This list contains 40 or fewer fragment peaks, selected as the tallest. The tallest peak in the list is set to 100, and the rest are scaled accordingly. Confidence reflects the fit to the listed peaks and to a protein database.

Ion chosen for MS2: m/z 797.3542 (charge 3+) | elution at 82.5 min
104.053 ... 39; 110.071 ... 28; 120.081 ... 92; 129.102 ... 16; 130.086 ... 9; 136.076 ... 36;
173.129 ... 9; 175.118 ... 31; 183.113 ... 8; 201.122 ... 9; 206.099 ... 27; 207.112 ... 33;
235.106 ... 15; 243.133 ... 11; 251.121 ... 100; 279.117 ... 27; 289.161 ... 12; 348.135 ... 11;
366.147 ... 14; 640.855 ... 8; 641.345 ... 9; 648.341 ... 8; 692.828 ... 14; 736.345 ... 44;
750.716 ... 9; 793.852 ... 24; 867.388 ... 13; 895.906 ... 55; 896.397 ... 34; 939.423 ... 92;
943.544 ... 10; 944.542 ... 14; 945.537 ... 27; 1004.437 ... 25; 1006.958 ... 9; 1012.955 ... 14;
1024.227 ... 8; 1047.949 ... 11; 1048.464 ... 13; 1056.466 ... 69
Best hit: MFSFSGFDSTNQH[Carbamidomethyl]TVQTENR (about even, 60%); else another sequence or form (about even, 40%)
Observed mass: 2389.041 Da
Annotation: 104.053: Imm-M, 110.071: Imm-H, 120.081: Imm-F, 173.129: TV-CO internal, 175.118: y1, 183.113: TV-H2O internal, 201.122: TV internal, 207.112: FS-CO internal, 235.106: FS internal, 251.121: a2, 279.117: b2, 289.161: y2, 348.135: b3-H2O, 366.147: b3, 692.828: y11(2+), 736.345: y12(2+), 793.852: y13(2+), 867.388: y14(2+), 895.906: y15(2+), 939.423: y16(2+), 1004.437: y17-NH3(2+), 1012.955: y17(2+), 1047.949: y18-NH3(2+), 1056.466: y18(2+)

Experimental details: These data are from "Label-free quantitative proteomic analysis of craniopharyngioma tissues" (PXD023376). The sample comes from Homo sapiens. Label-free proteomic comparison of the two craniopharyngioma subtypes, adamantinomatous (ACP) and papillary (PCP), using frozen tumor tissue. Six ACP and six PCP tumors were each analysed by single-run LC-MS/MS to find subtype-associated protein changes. Frozen tumor tissue digested with trypsin; label-free nanoLC-MS/MS on Ultimate 3000 RSLC with EASY-Spray C18 50 cm column coupled to Q Exactive Plus, data-dependent top-15 HCD acquisition. Sample details: material: tumor tissue; clinical group: adamantinomatous craniopharyngioma. The proteins underwent trypsin digestion. Setup: Q Exactive Plus, HCD.